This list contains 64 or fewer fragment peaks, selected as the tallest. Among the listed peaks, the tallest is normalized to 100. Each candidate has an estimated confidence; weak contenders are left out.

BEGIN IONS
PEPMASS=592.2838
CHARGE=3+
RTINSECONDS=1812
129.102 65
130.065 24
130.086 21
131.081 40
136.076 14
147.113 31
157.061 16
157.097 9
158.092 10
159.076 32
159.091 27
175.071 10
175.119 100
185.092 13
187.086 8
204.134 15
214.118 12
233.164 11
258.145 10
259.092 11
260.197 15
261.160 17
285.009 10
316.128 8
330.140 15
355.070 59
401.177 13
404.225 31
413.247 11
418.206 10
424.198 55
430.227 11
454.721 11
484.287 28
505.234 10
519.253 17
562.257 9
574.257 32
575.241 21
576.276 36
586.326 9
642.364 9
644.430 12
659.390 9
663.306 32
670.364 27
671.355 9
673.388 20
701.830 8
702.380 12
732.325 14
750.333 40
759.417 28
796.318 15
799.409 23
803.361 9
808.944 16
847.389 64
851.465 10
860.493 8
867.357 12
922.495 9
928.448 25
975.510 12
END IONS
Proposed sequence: KAAAAAWEEPSSGN(deam)GTAR, probability 99%
Modifications: deamidation on N14 | Monoisotopic mass: 1773.8282 Da | Precursor mass error: +0.8 ppm | Bonds covered: 11 of 17 | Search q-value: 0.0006 | Protein: Protein RCC2 (RCC2, Q9P258) | Residues: 5-22 | Measured neutral mass: 1773.830 Da | Residues the ladder does not order: K1-A5, G15-A17
Fragment assignments:
m/z 175.119: y1+
m/z 847.389: y9+
m/z 424.198: y9++
m/z 131.081: int. GT-CO
m/z 750.333: y8+
m/z 576.276: y6+
m/z 159.076: int. GT
m/z 663.306: y7+
m/z 404.225: y4+
m/z 484.287: b6+
m/z 670.364: b7+
m/z 159.091: imm(W)
m/z 928.448: b9+
m/z 799.409: b8+
m/z 519.253: y5+
m/z 157.061: int. SS-H2O
m/z 732.325: y8-H2O+
m/z 185.092: int. PS
m/z 214.118: int. AAA
m/z 413.247: b5+
m/z 259.092: int. EE
m/z 175.071: int. SS
m/z 158.092: y1-NH3+
m/z 157.097: int. PS-CO
m/z 316.128: int. WE

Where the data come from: The analysed material came from Homo sapiens. The study asks which proteins interact with the previously uncharacterised protein CYYR1. HEK293 cells were transfected with GFP-CYYR1 or GFP alone, and lysates were purified on GFP-Trap resin and compared by label-free quantitative proteomics, with five biological replicates per condition. Experimental condition: strain: HEK293; material: cell lysate; extract: GFP-Trap affinity pull-down. The digestion used trypsin. Measured on Q Exactive HF-X (HCD).